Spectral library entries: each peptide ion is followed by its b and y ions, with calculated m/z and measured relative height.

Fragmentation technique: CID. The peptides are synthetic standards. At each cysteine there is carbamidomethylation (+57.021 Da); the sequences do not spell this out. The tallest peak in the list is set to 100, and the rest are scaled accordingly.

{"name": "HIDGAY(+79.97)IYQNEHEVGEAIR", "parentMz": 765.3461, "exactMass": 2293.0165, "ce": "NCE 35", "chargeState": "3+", "mass": [251.150, 359.240, 366.177, 455.741, 488.283, 494.236, 520.262, 545.304, 577.283, 628.261, 641.313, 644.373, 692.782, 722.844, 737.265, 773.415, 779.386, 825.833, 850.349, 875.367, 900.901, 910.474, 936.420, 964.931, 968.399, 1003.918, 1013.413, 1022.444, 1039.517, 1060.460, 1078.986, 1141.471, 1153.560, 1255.514, 1281.618, 1384.557, 1444.682], "i": [9, 6, 7, 7, 2, 2, 2, 14, 4, 1, 1, 14, 2, 7, 5, 10, 4, 10, 5, 7, 7, 9, 5, 50, 6, 3, 24, 100, 4, 4, 19, 5, 5, 2, 2, 3, 3], "annotation": ["b2", "y3", "b3", "y8++", "y4", "b5", "y9++", "y5", "y10++", "b10++", "y11++", "y6", "b11++", "y12++", "b6", "y7", "y13++", "b13++", "b7", "b14++", "y14++", "y8", "y15++", "y16++", "b16++", "b17++", "b8", "y17++", "y9", "b18++", "y18++", "b9", "y10", "b10", "y11", "b11", "y12"]}

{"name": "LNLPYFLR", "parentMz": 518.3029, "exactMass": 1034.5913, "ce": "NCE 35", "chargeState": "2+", "mass": [175.119, 228.134, 288.203, 341.218, 348.197, 404.739, 435.271, 438.271, 598.335, 601.334, 695.388, 808.472, 861.487, 922.515], "i": [1, 53, 2, 35, 3, 17, 3, 1, 7, 1, 100, 31, 1, 2], "annotation": ["y1", "b2", "y2", "b3", "y5++", "y6++", "y3", "b4", "y4", "b5", "y5", "y6", "b7", "y7"]}

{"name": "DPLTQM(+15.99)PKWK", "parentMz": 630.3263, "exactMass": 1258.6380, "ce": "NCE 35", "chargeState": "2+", "mass": [326.171, 333.192, 427.219, 467.744, 524.286, 555.277, 558.340, 572.813, 702.313, 705.375, 833.434, 927.460, 934.482, 1047.566, 1113.540], "i": [2, 3, 2, 1, 6, 2, 6, 100, 4, 3, 5, 2, 8, 1, 2], "annotation": ["b3", "y2", "b4", "y7++", "y8++", "b5", "y4", "y9++", "b6", "y5", "y6", "b8", "y7", "y8", "b9"]}

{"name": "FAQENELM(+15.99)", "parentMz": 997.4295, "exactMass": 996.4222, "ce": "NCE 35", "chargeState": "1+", "mass": [347.171, 408.180, 476.214, 522.223, 590.257, 651.265, 719.299, 779.324, 832.384, 850.361], "i": [4, 3, 9, 19, 19, 12, 66, 33, 100, 3], "annotation": ["b3", "y3", "b4", "y4", "b5", "y5", "b6", "y6", "b7", "y7"]}

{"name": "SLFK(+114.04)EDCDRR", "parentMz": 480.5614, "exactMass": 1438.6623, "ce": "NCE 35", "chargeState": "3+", "mass": [166.114, 201.123, 303.642, 331.220, 361.156, 425.677, 446.247, 546.746, 590.330, 620.280, 676.822], "i": [3, 6, 4, 2, 3, 5, 6, 17, 2, 100, 2], "annotation": ["y2++", "b2", "y4++", "y2", "y5++", "y6++", "y3", "y7++", "b4", "y8++", "y9++"]}

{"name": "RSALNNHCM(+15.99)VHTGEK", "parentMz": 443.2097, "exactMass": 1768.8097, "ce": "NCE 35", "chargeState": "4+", "mass": [147.113, 286.145, 315.178, 333.177, 335.680, 372.164, 397.207, 400.518, 409.197, 410.178, 428.262, 434.225, 448.192, 477.222, 479.887, 489.213, 498.894, 509.566, 542.305, 550.740, 557.742, 571.283, 600.274, 614.763, 656.347, 668.804, 671.785], "i": [4, 2, 4, 2, 2, 7, 7, 1, 2, 5, 9, 100, 1, 3, 7, 11, 3, 2, 67, 8, 9, 6, 6, 2, 6, 3, 1], "annotation": ["y1", "y5++", "b3", "y3", "y6++", "y9+++", "b7++", "b10+++", "y7++", "y10+++", "b4", "y4", "y11+++", "b8++", "b12+++", "y8++", "b13+++", "y13+++", "b5", "b9++", "y9++", "y5", "b10++", "y10++", "b6", "b11++", "y11++"]}

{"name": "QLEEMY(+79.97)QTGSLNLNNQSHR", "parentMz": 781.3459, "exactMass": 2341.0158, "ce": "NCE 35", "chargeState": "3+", "mass": [242.150, 312.178, 321.159, 371.193, 378.181, 399.210, 434.723, 491.744, 500.235, 527.268, 548.286, 591.802, 620.313, 631.276, 641.311, 670.837, 734.866, 755.354, 856.381, 868.438, 874.305, 921.901, 982.481, 986.423, 1002.364, 1050.944, 1084.459, 1095.565, 1103.411, 1107.486, 1160.433, 1182.597, 1239.619, 1247.465, 1340.667], "i": [3, 5, 2, 4, 7, 8, 8, 18, 3, 5, 10, 18, 65, 3, 10, 53, 47, 37, 100, 10, 3, 84, 14, 65, 5, 59, 4, 3, 3, 4, 1, 2, 3, 5, 1], "annotation": ["b2", "y2", "y5++", "b3", "y6++", "y3", "y7++", "y8++", "b4", "y4", "y9++", "y10++", "y11++", "b5", "y5", "y12++", "y13++", "y6", "y14++", "y7", "b6", "y15++", "y8", "y16++", "b7", "y17++", "b18++", "y9", "b8", "y18++", "b9", "y10", "y11", "b10", "y12"]}

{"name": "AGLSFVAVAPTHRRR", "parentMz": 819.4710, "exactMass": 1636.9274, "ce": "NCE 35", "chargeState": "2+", "mass": [646.356, 732.415, 745.424, 755.442, 1307.722, 1463.823], "i": [5, 67, 14, 5, 10, 100], "annotation": ["b7", "b14++", "b8", "y13++", "b13", "b14"]}

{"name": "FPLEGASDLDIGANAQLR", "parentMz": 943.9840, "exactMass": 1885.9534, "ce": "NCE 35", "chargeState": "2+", "mass": [288.203, 358.213, 416.262, 487.255, 544.277, 601.342, 615.314, 672.379, 702.346, 729.400, 765.381, 817.373, 821.923, 842.484, 870.450, 930.457, 957.511, 1045.484, 1070.595, 1158.568, 1185.622, 1215.589, 1272.654, 1286.626, 1343.691, 1400.713, 1471.706, 1529.755, 1599.765, 1642.839, 1712.849], "i": [3, 4, 6, 23, 4, 20, 11, 18, 6, 100, 8, 27, 3, 87, 30, 12, 50, 52, 52, 22, 36, 6, 68, 6, 21, 70, 4, 25, 3, 13, 6], "annotation": ["y2", "b3", "y3", "b4", "b5", "y5", "b6", "y6", "b7", "y7", "y15++", "b8", "y16++", "y8", "y17++", "b9", "y9", "b10", "y10", "b11", "y11", "b12", "y12", "b13", "y13", "y14", "b15", "y15", "b16", "y16", "b17"]}